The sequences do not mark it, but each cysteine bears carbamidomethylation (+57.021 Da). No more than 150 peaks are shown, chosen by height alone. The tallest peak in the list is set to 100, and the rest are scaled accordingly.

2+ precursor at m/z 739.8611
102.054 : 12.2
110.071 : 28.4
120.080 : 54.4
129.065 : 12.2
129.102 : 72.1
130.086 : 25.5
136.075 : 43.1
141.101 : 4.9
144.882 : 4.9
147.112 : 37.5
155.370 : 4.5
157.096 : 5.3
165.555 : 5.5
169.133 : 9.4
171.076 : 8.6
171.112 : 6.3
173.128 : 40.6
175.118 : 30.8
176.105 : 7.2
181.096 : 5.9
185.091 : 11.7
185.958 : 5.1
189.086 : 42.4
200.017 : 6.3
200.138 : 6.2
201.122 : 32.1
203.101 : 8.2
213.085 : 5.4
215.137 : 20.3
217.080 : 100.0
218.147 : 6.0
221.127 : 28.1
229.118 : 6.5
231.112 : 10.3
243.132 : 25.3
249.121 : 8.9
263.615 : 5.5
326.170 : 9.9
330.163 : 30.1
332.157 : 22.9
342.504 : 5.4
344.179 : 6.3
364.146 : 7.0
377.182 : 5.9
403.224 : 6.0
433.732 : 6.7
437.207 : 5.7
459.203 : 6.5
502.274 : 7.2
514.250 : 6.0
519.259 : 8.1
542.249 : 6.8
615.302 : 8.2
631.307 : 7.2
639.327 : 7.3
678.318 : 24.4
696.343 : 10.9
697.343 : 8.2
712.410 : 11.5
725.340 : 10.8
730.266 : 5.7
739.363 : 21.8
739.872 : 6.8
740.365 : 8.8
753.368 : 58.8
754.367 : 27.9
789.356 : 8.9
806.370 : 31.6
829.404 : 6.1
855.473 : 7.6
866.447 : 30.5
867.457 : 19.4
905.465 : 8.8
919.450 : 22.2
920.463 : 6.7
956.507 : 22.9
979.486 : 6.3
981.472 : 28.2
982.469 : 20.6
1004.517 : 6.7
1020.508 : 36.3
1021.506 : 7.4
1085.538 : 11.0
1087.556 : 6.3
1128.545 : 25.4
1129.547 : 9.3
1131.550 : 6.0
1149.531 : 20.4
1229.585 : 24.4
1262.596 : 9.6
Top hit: SELETLQM[+15.9949]QANAK
Certainty: 99%
Calculated mass: 1477.7083 Da
Source protein: Synaptosomal-associated protein (MEDL_64888, A0A8S3VAL0)
Residues: 12-24
Neutral mass: 1477.708 Da
Residues the ladder does not order: M8-Q9, A10-N11
Peak assignments: y(1) +K = 147.112, y(2) +A = 218.147, y(4) +AN = 403.224, y(6) +M[+15.9949]Q = 678.318, y(7) +Q = 806.370, y(8) +L = 919.450, y(9) +T = 1020.508, y(10) +E = 1149.531, y(12)^2 +EL = 696.343, b(2) +SE = 217.080, b(3) +L = 330.163, b(4) +E = 459.203, y(1)-18 = 129.102, y(1)-17 = 130.086, y(2)-18 = 200.138, y(2)-17 = 201.122, y(5)-17 = 514.250, y(7)-17 = 789.356, y(9)-64 = 956.507, y(10)-18 = 1131.550, b(5)-18 = 542.249, a(2) = 189.086, internal-LET-18 = 326.170, internal-LET = 344.179, Imm-E = 102.054, y(9) M+1 = 1021.506

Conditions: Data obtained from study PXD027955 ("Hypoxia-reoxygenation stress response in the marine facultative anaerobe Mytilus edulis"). The sample was obtained from Mytilus edulis. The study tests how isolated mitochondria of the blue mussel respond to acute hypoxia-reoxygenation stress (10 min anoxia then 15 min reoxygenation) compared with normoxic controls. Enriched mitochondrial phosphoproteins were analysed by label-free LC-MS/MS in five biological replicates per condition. Digestion of the proteins employed trypsin. Mass spectrometer used: Q Exactive.